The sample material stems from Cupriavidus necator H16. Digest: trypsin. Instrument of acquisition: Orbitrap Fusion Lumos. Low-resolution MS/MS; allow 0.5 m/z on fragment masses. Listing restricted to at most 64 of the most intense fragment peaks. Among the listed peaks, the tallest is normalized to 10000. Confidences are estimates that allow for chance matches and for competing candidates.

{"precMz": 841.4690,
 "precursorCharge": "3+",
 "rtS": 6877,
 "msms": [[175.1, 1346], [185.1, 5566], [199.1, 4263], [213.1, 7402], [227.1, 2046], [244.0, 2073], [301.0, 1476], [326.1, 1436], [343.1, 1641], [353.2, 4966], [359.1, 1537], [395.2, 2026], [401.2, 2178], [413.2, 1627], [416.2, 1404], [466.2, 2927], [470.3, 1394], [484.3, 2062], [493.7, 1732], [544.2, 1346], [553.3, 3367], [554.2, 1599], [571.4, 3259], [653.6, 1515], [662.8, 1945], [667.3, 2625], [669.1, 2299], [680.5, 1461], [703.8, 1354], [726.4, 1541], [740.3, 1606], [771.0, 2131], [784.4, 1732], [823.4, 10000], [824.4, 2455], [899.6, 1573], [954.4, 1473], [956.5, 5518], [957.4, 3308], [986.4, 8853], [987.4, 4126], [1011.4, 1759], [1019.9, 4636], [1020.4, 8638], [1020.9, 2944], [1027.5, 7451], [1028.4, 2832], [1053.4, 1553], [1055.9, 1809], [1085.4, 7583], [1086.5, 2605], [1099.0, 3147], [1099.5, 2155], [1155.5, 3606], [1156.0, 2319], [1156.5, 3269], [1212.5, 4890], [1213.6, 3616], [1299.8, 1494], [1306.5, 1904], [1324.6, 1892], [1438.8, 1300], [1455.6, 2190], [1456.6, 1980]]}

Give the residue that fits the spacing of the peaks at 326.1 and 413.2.
Spacing 87.1 -> serine (S), residue mass 87.0.

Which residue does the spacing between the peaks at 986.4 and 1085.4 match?
Gap 99.0: valine (V), residue mass 99.1.

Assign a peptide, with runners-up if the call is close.
VIISAPGGKDVDATIVYGVNHGVLK
Posterior probability: 99%

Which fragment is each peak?
359.1: y3
416.2: y4
553.3: y5
667.3: y6
986.4: y9
493.7: y9^2
1085.4: y10
1299.8: y12
1020.4: y20^2
680.5: y20^3
1055.9: y21^2
1099.0: y22^2
1155.5: y23^2
771.0: y23^3
1212.5: y24^2
213.1: b2
326.1: b3
413.2: b4
484.3: b5
1324.6: b14
662.8: b14^2
395.2: b4-H2O
466.2: b5-H2O
185.1: a2
823.4: y8 or b9
554.2: y5+i
987.4: y9+i
1086.5: y10+i